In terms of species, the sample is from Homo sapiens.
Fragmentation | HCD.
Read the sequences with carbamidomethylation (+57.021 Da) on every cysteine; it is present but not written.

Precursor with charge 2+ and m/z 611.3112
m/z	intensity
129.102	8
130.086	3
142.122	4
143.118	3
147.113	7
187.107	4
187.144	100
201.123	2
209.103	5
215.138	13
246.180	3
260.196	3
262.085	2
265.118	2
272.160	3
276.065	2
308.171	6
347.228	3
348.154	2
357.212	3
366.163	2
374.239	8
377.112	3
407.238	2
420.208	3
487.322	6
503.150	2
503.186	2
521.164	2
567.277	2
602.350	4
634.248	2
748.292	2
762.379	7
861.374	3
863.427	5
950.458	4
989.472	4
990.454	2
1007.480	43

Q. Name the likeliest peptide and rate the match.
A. {"TIGSTCDLNLK": "almost certain"}

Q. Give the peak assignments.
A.
  187.144 a2
  1007.480 y9
  215.138 b2
  129.102 y1-H2O
  374.239 y3
  147.113 y1
  762.379 y6
  487.322 y4
  863.427 y7
  950.458 y8
  602.350 y5
  989.472 y9-H2O
  272.160 b3
  377.112 internal-TCD
  260.196 y2
  357.212 y3-NH3
  130.086 y1-NH3
  990.454 y9-NH3
  262.085 internal-TC
  276.065 internal-CD

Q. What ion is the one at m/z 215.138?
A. m/z 215.138 is labelled b2, which refers to the first 2 residues (TI), charge 1+.

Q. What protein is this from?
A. Filamin-C (FLNC, Q14315), residues 2149 to 2159.

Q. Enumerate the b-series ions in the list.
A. b2 and b3.